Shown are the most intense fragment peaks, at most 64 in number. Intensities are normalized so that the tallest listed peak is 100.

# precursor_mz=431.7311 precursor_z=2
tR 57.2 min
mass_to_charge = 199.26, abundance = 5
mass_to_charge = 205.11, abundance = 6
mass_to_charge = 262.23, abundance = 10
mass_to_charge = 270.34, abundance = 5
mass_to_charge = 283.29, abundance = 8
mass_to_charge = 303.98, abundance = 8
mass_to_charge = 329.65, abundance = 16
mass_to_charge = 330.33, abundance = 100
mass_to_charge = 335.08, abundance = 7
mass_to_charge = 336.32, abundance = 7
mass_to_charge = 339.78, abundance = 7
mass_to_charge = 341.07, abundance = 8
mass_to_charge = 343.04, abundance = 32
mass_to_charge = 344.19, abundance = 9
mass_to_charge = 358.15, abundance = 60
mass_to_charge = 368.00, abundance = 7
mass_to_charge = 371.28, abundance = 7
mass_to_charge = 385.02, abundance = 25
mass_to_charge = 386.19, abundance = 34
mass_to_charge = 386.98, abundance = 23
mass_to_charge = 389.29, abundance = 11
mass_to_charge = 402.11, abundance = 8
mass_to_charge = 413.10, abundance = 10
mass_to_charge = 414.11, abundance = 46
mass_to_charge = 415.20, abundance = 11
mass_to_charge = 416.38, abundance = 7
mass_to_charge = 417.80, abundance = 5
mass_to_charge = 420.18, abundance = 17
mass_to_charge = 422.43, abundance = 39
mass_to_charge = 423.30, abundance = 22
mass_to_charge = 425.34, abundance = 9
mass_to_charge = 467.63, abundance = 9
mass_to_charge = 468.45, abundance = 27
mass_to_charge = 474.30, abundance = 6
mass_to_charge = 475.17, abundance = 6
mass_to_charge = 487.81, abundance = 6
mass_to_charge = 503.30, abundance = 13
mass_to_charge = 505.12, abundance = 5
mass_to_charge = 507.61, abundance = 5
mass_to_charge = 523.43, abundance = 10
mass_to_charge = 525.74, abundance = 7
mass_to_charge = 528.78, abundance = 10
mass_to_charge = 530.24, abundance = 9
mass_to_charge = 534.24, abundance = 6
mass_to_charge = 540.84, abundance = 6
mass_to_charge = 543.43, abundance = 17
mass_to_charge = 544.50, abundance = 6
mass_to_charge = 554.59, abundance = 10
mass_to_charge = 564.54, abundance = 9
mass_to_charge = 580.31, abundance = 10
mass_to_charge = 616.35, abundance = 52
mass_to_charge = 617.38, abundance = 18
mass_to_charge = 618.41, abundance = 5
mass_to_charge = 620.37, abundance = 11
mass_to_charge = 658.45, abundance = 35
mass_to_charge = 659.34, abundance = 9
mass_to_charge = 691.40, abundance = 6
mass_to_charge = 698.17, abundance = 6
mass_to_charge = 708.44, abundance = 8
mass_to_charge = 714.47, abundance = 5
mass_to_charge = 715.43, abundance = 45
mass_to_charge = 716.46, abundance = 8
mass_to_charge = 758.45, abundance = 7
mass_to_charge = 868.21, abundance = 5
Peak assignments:
283.29 → y2
543.43 → y4
658.45 → y5
329.65 → y5^2+
715.43 → y6
358.15 → y6^2+
205.11 → b2
580.31 → b5
708.44 → b6
691.40 → b6-NH3
422.43 → precursor-H2O^2+
544.50 → y4 isotope
659.34 → y5 isotope
716.46 → y6 isotope
Best hit: FGDFIQK(+8)
Posterior probability: 99%
PTMs: a heavy SILAC label on K7 | Monoisotopic mass: 861.4476 Da | Explained intensity: 28% | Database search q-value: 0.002 | Observed mass: 861.448 Da | Residues whose order the peaks leave open: F4-I5

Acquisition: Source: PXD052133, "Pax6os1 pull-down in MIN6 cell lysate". Derived from Mus musculus. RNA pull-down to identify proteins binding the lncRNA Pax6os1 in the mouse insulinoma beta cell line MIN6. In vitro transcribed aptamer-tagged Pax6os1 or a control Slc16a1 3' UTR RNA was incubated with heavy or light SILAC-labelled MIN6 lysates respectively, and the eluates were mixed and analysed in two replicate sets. The peptides come from proteins digested with trypsin. Instrument used: Orbitrap Fusion. Fragmentation used: CID. Fragment tolerance: 0.5 m/z.